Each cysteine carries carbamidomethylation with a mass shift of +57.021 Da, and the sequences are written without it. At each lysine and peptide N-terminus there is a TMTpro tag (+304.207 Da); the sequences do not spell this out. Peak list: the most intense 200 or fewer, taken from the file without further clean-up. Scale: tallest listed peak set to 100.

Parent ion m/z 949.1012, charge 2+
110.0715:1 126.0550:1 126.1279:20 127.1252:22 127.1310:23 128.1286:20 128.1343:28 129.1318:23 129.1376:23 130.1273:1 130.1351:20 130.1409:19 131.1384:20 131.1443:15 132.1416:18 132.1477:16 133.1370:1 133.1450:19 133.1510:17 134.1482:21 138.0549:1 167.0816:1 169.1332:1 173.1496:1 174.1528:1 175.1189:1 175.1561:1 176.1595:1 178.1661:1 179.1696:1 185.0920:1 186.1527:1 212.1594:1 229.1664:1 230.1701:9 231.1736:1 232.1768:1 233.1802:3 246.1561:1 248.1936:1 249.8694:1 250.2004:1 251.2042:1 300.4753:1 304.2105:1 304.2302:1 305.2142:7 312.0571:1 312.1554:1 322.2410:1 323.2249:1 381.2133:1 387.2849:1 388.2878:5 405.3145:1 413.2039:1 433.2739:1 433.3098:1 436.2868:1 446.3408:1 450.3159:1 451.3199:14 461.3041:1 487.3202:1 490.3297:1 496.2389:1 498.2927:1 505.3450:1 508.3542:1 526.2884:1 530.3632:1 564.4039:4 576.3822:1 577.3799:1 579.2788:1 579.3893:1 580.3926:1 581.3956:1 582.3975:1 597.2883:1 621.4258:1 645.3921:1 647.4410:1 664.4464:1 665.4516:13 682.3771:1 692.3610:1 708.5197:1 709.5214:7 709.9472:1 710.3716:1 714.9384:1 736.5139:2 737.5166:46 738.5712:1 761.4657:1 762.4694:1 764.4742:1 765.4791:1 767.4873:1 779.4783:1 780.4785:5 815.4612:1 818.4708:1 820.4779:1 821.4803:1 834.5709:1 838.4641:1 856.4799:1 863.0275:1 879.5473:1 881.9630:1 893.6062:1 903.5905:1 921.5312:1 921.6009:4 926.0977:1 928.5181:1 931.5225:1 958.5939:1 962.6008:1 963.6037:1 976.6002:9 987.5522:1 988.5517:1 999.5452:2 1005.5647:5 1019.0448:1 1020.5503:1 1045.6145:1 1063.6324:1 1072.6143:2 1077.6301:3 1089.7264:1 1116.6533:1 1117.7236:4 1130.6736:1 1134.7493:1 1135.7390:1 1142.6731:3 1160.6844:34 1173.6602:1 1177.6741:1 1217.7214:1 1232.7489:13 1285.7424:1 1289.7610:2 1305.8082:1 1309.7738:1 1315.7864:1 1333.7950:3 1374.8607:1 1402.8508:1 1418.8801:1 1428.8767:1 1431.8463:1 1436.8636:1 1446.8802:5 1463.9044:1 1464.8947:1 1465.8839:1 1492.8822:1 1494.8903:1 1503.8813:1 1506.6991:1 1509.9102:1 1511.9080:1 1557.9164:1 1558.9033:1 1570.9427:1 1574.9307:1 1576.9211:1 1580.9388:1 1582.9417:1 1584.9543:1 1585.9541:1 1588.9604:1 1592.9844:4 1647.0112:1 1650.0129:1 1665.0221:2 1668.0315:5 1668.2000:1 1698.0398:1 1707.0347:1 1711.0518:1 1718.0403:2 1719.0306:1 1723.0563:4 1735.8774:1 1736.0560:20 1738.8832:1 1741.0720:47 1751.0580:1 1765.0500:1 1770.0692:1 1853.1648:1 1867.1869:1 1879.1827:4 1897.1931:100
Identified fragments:
126.1279	tag reporter
127.1252	tag reporter
127.1310	tag reporter
128.1286	tag reporter
128.1343	tag reporter
129.1318	tag reporter
129.1376	tag reporter
130.1273	tag reporter
130.1351	tag reporter
130.1409	tag reporter
131.1384	tag reporter
131.1443	tag reporter
132.1416	tag reporter
132.1477	tag reporter
133.1370	tag reporter
133.1450	tag reporter
133.1510	tag reporter
134.1482	tag reporter
167.0816	int(PS-H2O)
185.0920	int(PS)
305.2142	tag ion
312.1554	int(PVD)
381.2133	int(PSPV)
413.2039	int(PVDT)
433.3098	y1-H2O
451.3199	y1
496.2389	int(PSPVD)
526.2884	int(PVDTL)
564.4039	y2
597.2883	int(PSPVDT)
647.4410	y3-H2O
665.4516	y3
709.5214	a1
714.9384	b8-H2O++
737.5166	b1
762.4694	y4-H2O
780.4785	y4
834.5709	b2
879.5473	y5
893.6062	a3
903.5905	b3-H2O
921.6009	b3
958.5939	y6-H2O
976.6002	y6
1045.6145	y7-H2O
1063.6324	y7
1089.7264	a5
1117.7236	b5
1142.6731	y8-H2O
1160.6844	y8
1232.7489	b6
1305.8082	a7
1315.7864	b7-H2O
1333.7950	b7
1418.8801	a8
1428.8767	b8-H2O
1446.8802	b8
1897.1931	precursor
Proposed sequence: KPSPVDTLK (confidence 0.99)
Chemical formula: C68[13C]21H152N14[15N]6O23; Error: +0.7 ppm; Intensity explained: 79%; From protein: Titin (TTN, A0A9F5I8Y1); Neutral mass: 1896.188 Da

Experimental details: Sample source (organism): Python bivittatus. The sample: material: heart ventricle tissue; mixed: pooled feeding timepoints (TMT multiplex). Peptides were generated by digestion with trypsin. MS instrument: Q Exactive HF-X. Fragment m/z values are singly charged equivalents where a charge could be assigned, and as recorded otherwise.